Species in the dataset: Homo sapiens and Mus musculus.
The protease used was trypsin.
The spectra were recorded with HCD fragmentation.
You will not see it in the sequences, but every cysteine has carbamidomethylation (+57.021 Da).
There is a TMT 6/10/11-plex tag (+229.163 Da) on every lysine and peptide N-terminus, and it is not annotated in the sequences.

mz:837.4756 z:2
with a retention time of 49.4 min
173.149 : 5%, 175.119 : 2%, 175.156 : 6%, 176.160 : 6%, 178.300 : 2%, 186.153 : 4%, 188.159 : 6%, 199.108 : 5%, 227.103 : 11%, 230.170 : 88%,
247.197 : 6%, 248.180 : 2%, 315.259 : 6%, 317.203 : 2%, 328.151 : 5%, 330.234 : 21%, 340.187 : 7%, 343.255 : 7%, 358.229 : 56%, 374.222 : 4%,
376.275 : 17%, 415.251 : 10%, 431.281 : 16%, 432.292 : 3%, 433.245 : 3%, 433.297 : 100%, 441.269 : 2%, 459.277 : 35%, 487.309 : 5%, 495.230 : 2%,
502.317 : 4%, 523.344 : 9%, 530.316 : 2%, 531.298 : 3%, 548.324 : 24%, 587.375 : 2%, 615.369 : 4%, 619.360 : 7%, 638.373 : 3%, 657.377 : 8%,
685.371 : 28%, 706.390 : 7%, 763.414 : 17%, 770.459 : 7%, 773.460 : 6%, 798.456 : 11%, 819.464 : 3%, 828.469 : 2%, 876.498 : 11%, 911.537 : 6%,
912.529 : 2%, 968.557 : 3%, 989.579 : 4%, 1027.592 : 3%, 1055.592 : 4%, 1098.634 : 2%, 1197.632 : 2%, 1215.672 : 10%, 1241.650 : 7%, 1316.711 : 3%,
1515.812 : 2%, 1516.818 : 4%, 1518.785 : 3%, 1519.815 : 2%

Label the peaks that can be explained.
y1 +K 376.275, y2 +G 433.297, y3 +N(+0.98) 548.324, y4 +A 619.360, y5 +S 706.390, y6 +G 763.414, y7 +L 876.498, y8 +I 989.579, y10 +PE 1215.672, y11 +T 1316.711, b1 +Q 358.229, b2 +T 459.277, b4 +PE 685.371, b5 +I 798.456, b6 +L 911.537, b7 +G 968.557, b8 +S 1055.592, b10 +AN(+0.98) 1241.650, y3-H2O 530.316, y3-NH3 531.298, b2-H2O 441.269, a1 330.234, a2 431.281, a4 657.377, a5 770.459, a8 1027.592, precursor-H2O++ 828.469, int TP 199.108, int PE 227.103, int TPE 328.151, int PEI 340.187, cleaved tag 230.170

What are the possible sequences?
QTPEILGSAN(+0.98)GK, probability 0.99

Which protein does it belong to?
Histone-lysine N-methyltransferase NSD2 (Nsd2, Q8BVE8, Mus musculus), residues 23 to 34.

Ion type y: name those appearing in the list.
y1, y2, y3, y4, y5, y6, y7, y8, y10 and y11.

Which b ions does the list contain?
b1, b2, b4, b5, b6, b7, b8 and b10.

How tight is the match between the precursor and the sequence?
-2.1 ppm, based on a calculated m/z of 837.4773.